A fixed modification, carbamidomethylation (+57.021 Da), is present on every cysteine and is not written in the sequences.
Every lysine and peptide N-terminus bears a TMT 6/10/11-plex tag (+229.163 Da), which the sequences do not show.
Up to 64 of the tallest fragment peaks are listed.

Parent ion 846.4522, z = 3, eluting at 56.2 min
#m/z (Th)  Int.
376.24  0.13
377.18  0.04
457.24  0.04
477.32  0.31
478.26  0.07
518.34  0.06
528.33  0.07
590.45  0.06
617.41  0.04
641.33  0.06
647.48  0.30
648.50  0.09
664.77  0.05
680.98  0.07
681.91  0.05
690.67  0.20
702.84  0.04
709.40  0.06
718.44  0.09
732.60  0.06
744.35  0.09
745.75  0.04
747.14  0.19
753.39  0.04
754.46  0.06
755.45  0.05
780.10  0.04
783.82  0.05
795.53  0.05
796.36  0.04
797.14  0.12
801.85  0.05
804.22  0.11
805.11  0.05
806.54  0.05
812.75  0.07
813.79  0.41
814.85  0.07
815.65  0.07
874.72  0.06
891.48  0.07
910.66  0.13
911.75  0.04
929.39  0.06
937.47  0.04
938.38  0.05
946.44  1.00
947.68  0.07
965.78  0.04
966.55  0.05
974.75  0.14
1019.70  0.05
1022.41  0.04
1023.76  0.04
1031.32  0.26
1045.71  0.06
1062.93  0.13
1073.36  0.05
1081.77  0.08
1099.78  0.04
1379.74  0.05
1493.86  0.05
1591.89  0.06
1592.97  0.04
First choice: QVASEFGGCDVLVNNAGITK
Certainty: 99%
Modified residues: only the fixed ones; Monoisotopic mass: 2536.3361 Da; Source protein: 3-oxoacyl-[acyl-carrier-protein] reductase (PECAL_4P16730, A0A8J2WZY6); Residues: 108-127; Neutral mass: 2536.335 Da; Residues the ladder does not order: Q1-V2, S4-E5, G8-V11
Annotation:
ion	m/z
y7	946.44
y2	477.32
y4	647.48
b18^2	1031.32
b11^2	690.67
b12^2	747.14
b17^2	974.75
y1	376.24
b15^2	910.66
y4 isotope	648.50
b5	744.35
y5	718.44
b6	891.48
y2 isotope	478.26
b3	528.33
y8	1045.71
y3	590.45
b13	1591.89
b11	1379.74
y13^2	795.53
b13 isotope	1592.97
b2	457.24
y1 isotope	377.18

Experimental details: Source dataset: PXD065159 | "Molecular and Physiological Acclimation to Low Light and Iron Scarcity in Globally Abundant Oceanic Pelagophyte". The sample analysed here came from Pelagomonas calceolata. Sample details: strain: CCMP1756; material: cells; medium: Aquil synthetic seawater; mixed conditions: iron replete, deplete and resupply at high and low light, day and night, plus pooled reference; fraction: 9. Digestion: trypsin. Instrument used: LTQ Orbitrap Velos. Fragmentation used: CID. The fragment scans are low resolution (about ±0.5 m/z).